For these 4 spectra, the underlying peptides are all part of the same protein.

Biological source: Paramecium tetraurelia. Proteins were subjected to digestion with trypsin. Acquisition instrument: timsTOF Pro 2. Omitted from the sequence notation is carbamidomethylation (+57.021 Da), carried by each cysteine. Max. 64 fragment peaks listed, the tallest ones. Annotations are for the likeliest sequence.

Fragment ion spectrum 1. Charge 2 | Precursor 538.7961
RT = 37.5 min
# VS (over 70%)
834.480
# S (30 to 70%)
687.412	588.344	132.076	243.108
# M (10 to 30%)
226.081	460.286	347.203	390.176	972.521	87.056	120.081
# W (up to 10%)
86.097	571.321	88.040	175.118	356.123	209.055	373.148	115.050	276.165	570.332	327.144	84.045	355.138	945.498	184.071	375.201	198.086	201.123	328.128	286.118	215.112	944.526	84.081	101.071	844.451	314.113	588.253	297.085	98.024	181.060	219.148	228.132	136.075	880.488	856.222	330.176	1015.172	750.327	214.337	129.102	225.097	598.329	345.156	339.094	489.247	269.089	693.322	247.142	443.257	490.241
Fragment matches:
y7+: 834.48
y6+: 687.41
y5+: 588.34
b2+: 243.11
b2-NH3+: 226.08
y4+: 460.29
y3+: 347.20
b3+: 390.18
a1+: 87.06
imm. F: 120.08
imm. L/I: 86.10
y5-NH3+: 571.32
y1+: 175.12
b3-NH3+: 373.15
y2+: 276.17
y5-H2O+: 570.33
imm. Q-NH3: 84.05
int(QFV): 375.20
a2+: 215.11
y8-H2O+: 944.53
imm. Q: 101.07
int(FV-CO): 219.15
int(VQ): 228.13
y3-NH3+: 330.18
b2-H2O+: 225.10
b4+: 489.25
int(FV): 247.14
y4-NH3+: 443.26
Best hit: NQFVQIATR
P(correct): 99%

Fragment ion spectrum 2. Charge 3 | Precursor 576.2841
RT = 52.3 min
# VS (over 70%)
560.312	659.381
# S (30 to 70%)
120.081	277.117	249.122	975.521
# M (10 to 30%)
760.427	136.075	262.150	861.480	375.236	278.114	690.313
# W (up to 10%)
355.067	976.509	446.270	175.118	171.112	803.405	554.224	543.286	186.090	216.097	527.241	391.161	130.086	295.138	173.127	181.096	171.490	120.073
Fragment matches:
y5+: 560.31
y6+: 659.38
imm. F: 120.08
b2+: 277.12
a2+: 249.12
y9+: 975.52
y7+: 760.43
imm. Y: 136.08
y2+: 262.15
y8+: 861.48
y3+: 375.24
int(YN): 278.11
y4+: 446.27
y1+: 175.12
b4+: 554.22
y5-NH3+: 543.29
int(TN): 216.10
Best hit: FEYNPTNTTVNALSR
P(correct): 99%

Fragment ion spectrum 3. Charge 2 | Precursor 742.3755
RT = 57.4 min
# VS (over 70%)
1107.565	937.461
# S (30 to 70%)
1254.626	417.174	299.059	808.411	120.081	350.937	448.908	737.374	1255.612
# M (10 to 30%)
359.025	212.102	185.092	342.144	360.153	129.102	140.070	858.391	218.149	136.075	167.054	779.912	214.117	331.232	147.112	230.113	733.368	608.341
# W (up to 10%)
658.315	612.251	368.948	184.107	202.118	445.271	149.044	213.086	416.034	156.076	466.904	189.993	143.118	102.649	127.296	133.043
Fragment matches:
y10+: 1107.57
y8+: 937.46
y11+: 1254.63
b4-NH3+: 417.17
y7+: 808.41
imm. F: 120.08
y6+: 737.37
b2-H2O+: 212.10
b3-NH3+: 360.15
y1-H2O+: 129.10
b8-H2O+: 858.39
y2+: 218.15
imm. Y: 136.08
y3+: 331.23
y1+: 147.11
b2+: 230.11
prec-H2O++: 733.37
y5+: 608.34
b6-H2O+: 658.32
a2+: 202.12
y4+: 445.27
b2-NH3+: 213.09
Best hit: QTFGLEAEYNLAK
P(correct): 99%

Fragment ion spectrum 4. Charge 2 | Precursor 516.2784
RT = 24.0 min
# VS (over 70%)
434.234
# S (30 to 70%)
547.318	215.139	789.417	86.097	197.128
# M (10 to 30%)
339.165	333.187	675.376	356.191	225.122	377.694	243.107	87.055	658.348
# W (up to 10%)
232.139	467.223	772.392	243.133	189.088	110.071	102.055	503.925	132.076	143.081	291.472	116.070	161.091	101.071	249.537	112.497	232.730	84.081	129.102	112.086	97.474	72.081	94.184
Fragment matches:
y4+: 434.23
y5+: 547.32
a2+: 215.14
y7+: 789.42
imm. L/I: 86.10
b3-H2O+: 339.17
y3+: 333.19
y6+: 675.38
int(LNQ): 356.19
b2-H2O+: 225.12
int(NQ): 243.11
imm. N: 87.06
y6-NH3+: 658.35
y2+: 232.14
b4-H2O+: 467.22
y7-NH3+: 772.39
b2+: 243.13
a1+: 102.06
imm. Q: 101.07
imm. R-NH3: 112.09
Best hit: ELNQLTTGR
P(correct): 99%

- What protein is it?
  Chromosome undetermined scaffold_95, whole genome shotgun sequence (KdC3, Q3SE04).

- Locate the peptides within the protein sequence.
  NQFVQIATR (72-80), FEYNPTNTTVNALSR (137-151), ELNQLTTGR (205-213), QTFGLEAEYNLAK (225-237).

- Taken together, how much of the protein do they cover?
  46 of 311 residues; coverage 15%.